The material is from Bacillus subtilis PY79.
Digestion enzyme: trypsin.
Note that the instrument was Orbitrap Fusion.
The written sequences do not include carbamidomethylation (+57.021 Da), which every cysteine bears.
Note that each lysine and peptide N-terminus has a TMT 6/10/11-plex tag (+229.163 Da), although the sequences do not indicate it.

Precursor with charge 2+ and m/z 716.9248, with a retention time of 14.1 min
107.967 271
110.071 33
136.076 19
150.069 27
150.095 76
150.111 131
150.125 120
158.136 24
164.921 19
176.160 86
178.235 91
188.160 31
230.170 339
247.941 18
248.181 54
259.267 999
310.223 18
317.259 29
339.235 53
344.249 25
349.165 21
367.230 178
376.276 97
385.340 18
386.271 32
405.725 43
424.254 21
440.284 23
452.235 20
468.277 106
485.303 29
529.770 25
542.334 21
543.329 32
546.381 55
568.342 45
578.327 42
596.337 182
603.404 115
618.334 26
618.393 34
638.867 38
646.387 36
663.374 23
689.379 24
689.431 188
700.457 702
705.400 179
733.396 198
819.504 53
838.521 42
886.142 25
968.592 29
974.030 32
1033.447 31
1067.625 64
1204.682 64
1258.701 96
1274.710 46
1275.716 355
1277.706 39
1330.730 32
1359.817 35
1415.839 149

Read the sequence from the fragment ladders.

The 2+ precursor at m/z 716.9248 corresponds to a neutral mass of 1431.835 Da.

y ladder, read from the C-terminal end, beginning with water plus a proton (19.018):
y1 376.276: +357.258 = K(+229.16)
y3 546.381: +170.105 = a gap, perhaps A + V, or G + L/I
y4 603.404: +57.023 = G
y5 700.457: +97.053 = P
What remains between the final y ion and the whole peptide (MH+)? 732.39 = a stretch of undetermined residues

b-ion series, N-terminus onward, starting at 1.007 (a proton):
b1 367.230: +366.223 = H with the terminal +229.16
b2 468.277: +101.047 = T
b3 596.337: +128.060 = Q
b4 733.396: +137.059 = H

From these steps alone: HTQHPG[gap 170.105]K.

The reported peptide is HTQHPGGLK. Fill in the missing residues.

GL accounts for the 170.105 gap (calc. 170.106).
Peptide mass: 1431.835 Da (calculated).

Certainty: 0.99
Peaks accounted for: 700.457 is y5 | 230.170 is intact tag | 733.396 is b4 | 596.337 is b3 | 705.400 is a4 | 367.230 is b1 | 603.404 is y4 | 468.277 is b2 | 376.276 is y1 | 546.381 is y3 | 339.235 is a1 | 568.342 is a3 | 578.327 is b3-H2O | 110.071 is immonium H | 440.284 is a2 | 349.165 is internal-HPGG